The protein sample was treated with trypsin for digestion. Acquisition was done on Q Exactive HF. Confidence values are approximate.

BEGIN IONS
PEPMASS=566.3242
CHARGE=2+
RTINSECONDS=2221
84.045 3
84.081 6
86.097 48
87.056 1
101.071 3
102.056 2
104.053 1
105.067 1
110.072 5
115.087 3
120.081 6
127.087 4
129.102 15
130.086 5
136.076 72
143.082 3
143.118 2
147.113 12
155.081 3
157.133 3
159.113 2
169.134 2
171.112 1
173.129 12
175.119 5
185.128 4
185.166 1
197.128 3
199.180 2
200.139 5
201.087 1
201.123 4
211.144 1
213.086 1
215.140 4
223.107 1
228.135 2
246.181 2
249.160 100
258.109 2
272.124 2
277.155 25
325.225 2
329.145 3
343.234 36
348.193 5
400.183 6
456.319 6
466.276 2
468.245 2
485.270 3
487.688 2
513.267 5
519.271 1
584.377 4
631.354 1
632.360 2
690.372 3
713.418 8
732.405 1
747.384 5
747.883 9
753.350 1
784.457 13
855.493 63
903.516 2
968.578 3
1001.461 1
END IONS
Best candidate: YIAAEQLPVK
How sure: almost certain
Alternative assignments: -
Mods: none; Elemental formula: C53H86N12O15; Mass error: +0.3 ppm; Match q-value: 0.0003; Observed mass: 1130.634 Da
Fragment assignments: 147.113 = y1, 246.181 = y2, 343.234 = y3, 456.319 = y4, 584.377 = y5, 713.418 = y6, 784.457 = y7, 855.493 = y8, 968.578 = y9, 277.155 = b2, 348.193 = b3, 129.102 = y1-H2O, 130.086 = y1-NH3, 325.225 = y3-H2O, 249.160 = a2, 115.087 = AA-CO internal, 143.082 = AA internal, 157.133 = IA-CO internal, 169.134 = PV-CO internal, 185.128 = IA internal, 197.128 = PV internal, 201.087 = AE internal, 211.144 = LP internal, 258.109 = EQ internal, 272.124 = AAE internal, 329.145 = AEQ internal, 400.183 = AAEQ internal, 468.245 = EQLP internal, 84.045 = imm(E-H2O), 84.081 = imm(K-NH3), 86.097 = imm(L/I), 101.071 = imm(Q), 102.056 = imm(E), 136.076 = imm(Y)